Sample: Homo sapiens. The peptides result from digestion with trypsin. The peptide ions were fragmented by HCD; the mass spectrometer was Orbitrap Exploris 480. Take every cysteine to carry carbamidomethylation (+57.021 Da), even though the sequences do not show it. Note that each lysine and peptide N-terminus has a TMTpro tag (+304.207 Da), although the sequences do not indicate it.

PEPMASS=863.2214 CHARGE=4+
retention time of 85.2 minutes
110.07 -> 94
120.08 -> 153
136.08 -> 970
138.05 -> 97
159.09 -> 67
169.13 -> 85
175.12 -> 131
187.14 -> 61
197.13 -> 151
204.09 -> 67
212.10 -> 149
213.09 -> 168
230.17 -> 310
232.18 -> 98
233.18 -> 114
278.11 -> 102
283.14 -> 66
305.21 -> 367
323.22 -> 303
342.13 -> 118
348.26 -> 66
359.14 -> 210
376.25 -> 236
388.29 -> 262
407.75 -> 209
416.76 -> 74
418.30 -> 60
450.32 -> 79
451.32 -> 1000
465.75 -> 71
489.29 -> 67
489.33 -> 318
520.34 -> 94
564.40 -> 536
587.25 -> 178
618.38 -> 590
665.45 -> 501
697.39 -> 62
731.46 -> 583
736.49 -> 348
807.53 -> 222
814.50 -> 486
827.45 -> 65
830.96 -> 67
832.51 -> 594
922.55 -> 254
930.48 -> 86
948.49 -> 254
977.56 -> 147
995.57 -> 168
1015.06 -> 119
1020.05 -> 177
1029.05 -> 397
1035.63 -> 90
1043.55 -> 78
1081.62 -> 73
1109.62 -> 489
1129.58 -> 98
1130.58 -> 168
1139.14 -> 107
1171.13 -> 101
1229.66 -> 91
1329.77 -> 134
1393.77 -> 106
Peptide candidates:
1) AIQ[+0.9840]LTYNPDESSKPNM[+15.9949]IDAATLK (70%)
2) AIQ[+0.9840]LTYNPDESSKP[+15.9949]NMIDAATLK (25%)
Protein match: Fibrinogen gamma chain (FGG, P02679)
Protein positions: 89-111
Annotated peaks (first sequence): 451.32 y1, 136.08 immonium Y, 832.51 b5, 618.38 b3, 731.46 b4, 564.40 y2, 665.45 y3, 1109.62 b7, 814.50 b5-H2O, 1029.05 b13++, 305.21 intact tag, 736.49 y4, 489.33 b2, 922.55 y6, 948.49 internal-PDESSK, 376.25 b1, 807.53 y5, 359.14 internal-PNM[+15.9949], 587.25 internal-PNM[+15.9949]ID, 1020.05 b13-H2O++, 213.09 internal-PD, 995.57 b6, 212.10 internal-NP, 977.56 b6-H2O, 1329.77 y10-CH4SO, 342.13 internal-PDE, 1139.14 y16-CH4SO++, 1393.77 y10, 278.11 internal-YN, 1171.13 y16++, 520.34 internal-SK, 1035.63 y7, 1081.62 a7, 348.26 a1, 697.39 y10++